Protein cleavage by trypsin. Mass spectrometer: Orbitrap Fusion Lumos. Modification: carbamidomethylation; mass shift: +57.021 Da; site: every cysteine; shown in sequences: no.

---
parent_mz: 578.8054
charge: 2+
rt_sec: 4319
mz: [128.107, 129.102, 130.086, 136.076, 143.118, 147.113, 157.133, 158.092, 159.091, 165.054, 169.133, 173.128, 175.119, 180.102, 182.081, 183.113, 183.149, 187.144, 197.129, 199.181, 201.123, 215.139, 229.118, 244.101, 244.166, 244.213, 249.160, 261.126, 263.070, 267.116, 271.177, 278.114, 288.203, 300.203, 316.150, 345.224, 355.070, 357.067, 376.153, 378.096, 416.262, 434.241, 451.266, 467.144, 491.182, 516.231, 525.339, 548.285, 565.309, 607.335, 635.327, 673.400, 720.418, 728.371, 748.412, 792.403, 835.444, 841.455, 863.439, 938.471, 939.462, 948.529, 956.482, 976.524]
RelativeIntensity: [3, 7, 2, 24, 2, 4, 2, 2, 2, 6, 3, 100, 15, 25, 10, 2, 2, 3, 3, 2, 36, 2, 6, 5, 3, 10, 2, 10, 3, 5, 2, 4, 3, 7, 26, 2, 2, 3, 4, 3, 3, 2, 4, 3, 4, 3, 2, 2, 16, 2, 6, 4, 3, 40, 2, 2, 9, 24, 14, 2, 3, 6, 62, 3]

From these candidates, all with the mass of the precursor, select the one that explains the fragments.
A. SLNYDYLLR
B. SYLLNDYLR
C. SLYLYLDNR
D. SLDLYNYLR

The answer is D, SLDLYNYLR. Ion matches (b and y): 4 for A, 3 for B, 3 for C and 9 for D.

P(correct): 99%
Peak annotations: imm Y (136.076) | y1-NH3 (158.092) | a2 (173.128) | y1 (175.119) | b2-H2O (183.113) | b2 (201.123) | internal-LD (229.118) | y2-NH3 (271.177) | internal-YN (278.114) | y2 (288.203) | b3 (316.150) | y3-NH3 (434.241) | y3 (451.266) | y4-NH3 (548.285) | y4 (565.309) | y5 (728.371) | y6 (841.455) | y7-H2O (938.471) | y7-NH3 (939.462) | y7 (956.482)